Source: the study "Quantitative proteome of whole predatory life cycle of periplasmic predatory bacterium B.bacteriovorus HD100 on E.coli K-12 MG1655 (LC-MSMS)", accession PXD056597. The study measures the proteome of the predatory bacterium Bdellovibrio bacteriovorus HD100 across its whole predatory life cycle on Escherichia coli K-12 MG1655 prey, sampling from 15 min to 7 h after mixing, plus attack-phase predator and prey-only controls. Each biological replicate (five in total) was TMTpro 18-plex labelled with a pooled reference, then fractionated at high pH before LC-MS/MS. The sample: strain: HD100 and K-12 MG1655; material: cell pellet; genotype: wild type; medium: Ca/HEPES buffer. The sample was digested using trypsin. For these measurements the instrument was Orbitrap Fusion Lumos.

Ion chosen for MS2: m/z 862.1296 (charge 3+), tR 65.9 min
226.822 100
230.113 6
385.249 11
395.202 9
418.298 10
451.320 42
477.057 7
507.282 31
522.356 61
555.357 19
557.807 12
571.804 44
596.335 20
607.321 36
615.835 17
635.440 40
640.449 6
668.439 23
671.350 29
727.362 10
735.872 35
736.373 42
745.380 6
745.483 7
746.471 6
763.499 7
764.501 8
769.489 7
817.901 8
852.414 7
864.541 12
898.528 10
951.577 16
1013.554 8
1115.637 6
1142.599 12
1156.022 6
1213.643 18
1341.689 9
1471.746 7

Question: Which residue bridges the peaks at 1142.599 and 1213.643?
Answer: Peak-to-peak difference 71.044; matches alanine (A), residue mass 71.037.

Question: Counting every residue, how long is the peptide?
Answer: The peptide is 17 residues long.

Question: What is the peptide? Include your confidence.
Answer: (tmtpro)-LHITEDEAQEYSTQLAK(tmtpro) [almost certain, 99%]

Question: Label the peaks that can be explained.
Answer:
522.356 → y2+
571.804 → b7++
451.320 → y1+
736.373 → b10++ isotope
635.440 → y3+
607.321 → b8++
735.872 → b10++
507.282 → b6++
671.350 → b9++
668.439 → b3+
555.357 → b2+
1213.643 → b8+
951.577 → y6+
864.541 → y5+
1142.599 → b7+
385.249 → b4++
418.298 → b1+
898.528 → b5+
727.362 → b10-NH3++
1341.689 → b9+
1013.554 → b6+
745.483 → y4-H2O+
769.489 → b4+
763.499 → y4+
852.414 → b12-NH3++
640.449 → a3+
746.471 → y4-NH3+
230.113 → int. TQ

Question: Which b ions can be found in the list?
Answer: b1, b2, b3, b4, b5, b6, b7, b8, b9 and b10.

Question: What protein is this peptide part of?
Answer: Aspartyl/glutamyl-tRNA(Asn/Gln) amidotransferase subunit C (gatC, Q6MRL8), residues 16 to 32.